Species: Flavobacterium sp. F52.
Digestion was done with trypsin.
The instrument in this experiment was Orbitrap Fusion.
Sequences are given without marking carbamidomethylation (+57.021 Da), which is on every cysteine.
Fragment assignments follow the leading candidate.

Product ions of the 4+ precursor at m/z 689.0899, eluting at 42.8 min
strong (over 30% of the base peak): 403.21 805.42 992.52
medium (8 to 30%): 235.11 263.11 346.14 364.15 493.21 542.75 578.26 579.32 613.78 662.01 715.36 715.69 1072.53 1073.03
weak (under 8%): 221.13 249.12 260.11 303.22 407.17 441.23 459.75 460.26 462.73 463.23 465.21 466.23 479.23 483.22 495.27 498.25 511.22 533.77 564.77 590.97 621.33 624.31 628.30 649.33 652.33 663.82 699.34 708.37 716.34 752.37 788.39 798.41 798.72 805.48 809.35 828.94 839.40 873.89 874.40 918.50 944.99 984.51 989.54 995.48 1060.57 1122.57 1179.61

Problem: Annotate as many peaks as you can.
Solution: {"221.13": "internal-FT-CO", "235.11": "a2", "249.12": "internal-FT", "260.11": "internal-VC", "263.11": "b2", "303.22": "y2", "346.14": "b3-H2O", "364.15": "b3", "403.21": "y6²⁺", "407.17": "internal-FVC", "459.75": "y7²⁺", "483.22": "a4", "493.21": "b4-H2O", "495.27": "y8²⁺", "511.22": "b4", "579.32": "y4", "649.33": "internal-PTELHA", "662.01": "y17³⁺", "708.37": "y5", "715.36": "y18³⁺", "715.69": "y18³⁺ M+1", "788.39": "y6-NH3", "805.42": "y6", "828.94": "y14²⁺", "873.89": "b15-H2O²⁺", "874.40": "b15-NH3²⁺", "918.50": "y7", "989.54": "y8", "992.52": "y17²⁺", "1060.57": "y9", "1072.53": "y18²⁺", "1073.03": "y18²⁺ M+1"}

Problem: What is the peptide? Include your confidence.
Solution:
* DFTFVCPTELHAFQAALPEFEKR, probability 0.99

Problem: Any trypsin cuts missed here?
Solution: Uncut after K22; total 1.

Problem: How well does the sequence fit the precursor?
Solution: The calculated m/z is 689.0903, so the error is -0.5 ppm.